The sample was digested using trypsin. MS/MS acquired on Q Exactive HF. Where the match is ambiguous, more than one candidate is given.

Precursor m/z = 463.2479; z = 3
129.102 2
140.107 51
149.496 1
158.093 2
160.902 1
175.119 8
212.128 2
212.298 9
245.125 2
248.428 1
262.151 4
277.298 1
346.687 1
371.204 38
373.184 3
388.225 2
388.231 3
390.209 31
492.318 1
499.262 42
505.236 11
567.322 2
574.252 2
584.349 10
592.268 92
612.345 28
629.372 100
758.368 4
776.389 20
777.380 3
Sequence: QIQLELEC[Carbamidomethyl]INK
Certainty: about even, 45%
Other possibilities: RGWNRQAGAAGSR as its M+1 isotope (less likely, 10%)
Peak assignments (top candidate): 776.39 [y6], 612.35 [b5], 129.10 [y1-H2O]